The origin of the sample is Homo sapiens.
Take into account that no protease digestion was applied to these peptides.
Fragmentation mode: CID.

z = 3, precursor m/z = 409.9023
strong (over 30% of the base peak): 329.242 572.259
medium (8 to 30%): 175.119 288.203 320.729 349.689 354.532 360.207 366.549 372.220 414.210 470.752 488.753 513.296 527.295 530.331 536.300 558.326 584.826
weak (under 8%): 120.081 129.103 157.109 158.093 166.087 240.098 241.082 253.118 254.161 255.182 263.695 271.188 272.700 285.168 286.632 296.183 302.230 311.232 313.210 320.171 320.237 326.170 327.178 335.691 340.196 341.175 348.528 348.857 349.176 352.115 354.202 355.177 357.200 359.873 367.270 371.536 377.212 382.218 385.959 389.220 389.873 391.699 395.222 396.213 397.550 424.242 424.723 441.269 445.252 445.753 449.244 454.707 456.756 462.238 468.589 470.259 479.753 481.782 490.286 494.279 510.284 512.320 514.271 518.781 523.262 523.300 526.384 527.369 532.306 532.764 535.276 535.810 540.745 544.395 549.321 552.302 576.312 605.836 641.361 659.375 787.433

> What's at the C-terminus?
Residue: arginine (R).

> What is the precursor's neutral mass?
Subtract 1.00728 from the m/z and multiply the result by 3: 1226.685 Da.

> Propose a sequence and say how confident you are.
1) RRQQEEILR: secure, 99%

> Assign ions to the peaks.
414.210 [b6++]; 527.295 [b8++]; 175.119 [y1]; 530.331 [y4]; 470.752 [b7++]; 349.689 [b5++]; 288.203 [y2]; 536.300 [y8++]; 424.242 [b3-NH3]; 659.375 [y5]; 296.183 [b2-NH3]; 552.302 [b4-NH3]; 518.781 [b8-NH3++]; 462.238 [b7-NH3++]; 341.175 [b5-NH3++]; 512.320 [y4-H2O]; 158.093 [y1-NH3]; 441.269 [b3]; 449.244 [y7-H2O++]; 157.109 [b2++]; 313.210 [b2]; 285.168 [b4++]; 641.361 [y5-H2O]; 787.433 [y6]